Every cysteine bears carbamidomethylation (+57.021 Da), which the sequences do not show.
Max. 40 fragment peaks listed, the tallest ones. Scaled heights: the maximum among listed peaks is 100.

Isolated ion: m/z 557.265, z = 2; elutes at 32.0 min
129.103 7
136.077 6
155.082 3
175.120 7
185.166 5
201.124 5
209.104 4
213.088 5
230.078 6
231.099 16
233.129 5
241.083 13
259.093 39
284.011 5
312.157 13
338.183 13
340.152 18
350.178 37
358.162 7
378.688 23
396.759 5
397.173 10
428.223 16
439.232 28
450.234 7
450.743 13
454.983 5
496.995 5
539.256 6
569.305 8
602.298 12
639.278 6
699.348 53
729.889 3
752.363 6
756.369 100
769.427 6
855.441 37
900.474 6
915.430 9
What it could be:
* EEVGPYTYR, 0.99
Chemical formula: C50H72N12O17
Matched intensity: 76%
Source protein: Lysosome membrane protein 2 (SCARB2, Q14108)
Taxon: Homo sapiens
Residues the ladder does not order: none
Identified fragments: y6 at 756.369; y5 at 699.348; b2 at 259.093; y5^2 at 350.178; y7 at 855.441; y3 at 439.232; y6^2 at 378.688; b3-H2O at 340.152; y7^2 at 428.223; a2 at 231.099; y2 at 338.183; b2-H2O at 241.083; y4 at 602.298; b4-H2O at 397.173; y1 at 175.120; b3 at 358.162; imm(Y) at 136.077; internal-GP at 155.082

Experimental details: Sample from Homo sapiens. Fragmentation: HCD.